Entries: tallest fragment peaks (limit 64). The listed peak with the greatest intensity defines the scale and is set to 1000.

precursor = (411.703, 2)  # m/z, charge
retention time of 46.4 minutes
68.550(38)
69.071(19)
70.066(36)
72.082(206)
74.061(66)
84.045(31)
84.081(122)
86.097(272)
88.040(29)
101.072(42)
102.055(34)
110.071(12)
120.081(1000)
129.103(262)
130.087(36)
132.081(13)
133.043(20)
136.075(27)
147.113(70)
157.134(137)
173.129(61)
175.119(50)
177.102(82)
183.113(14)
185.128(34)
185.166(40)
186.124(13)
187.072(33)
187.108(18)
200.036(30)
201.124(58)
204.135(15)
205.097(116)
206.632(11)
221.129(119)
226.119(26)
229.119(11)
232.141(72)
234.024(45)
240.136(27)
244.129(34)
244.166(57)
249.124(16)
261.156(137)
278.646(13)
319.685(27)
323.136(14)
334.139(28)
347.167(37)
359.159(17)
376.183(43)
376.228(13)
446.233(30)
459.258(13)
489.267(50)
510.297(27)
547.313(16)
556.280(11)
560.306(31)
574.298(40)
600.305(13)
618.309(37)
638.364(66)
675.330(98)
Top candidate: FGELDNK (99%)
Mods: none | Chemical formula: C36H55N9O13 | Explained intensity: 62% | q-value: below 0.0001 | Protein: Phosphoribosylformylglycinamidine synthase subunit PurL (purL, P65900) | Taxon: Staphylococcus aureus | Neutral mass: 821.391 Da | Residues the ladder does not order: none
Ion assignments:
147.113	y1
261.156	y2
376.183	y3
489.267	y4
618.309	y5
675.330	y6
205.097	b2
334.139	b3
129.103	y1-H2O
130.087	y1-NH3
244.129	y2-NH3
359.159	y3-NH3
600.305	y5-H2O
177.102	a2
187.072	int. GE
201.124	int. LD-CO
229.119	int. LD
84.045	immonium E-H2O
84.081	immonium K-NH3
86.097	immonium L/I
88.040	immonium D
102.055	immonium E
120.081	immonium F

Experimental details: Taxon: Staphylococcus aureus. Sample conditions: material: cytoplasmic proteins; method: label-free nanoLC-MS/MS. The protease used was trypsin.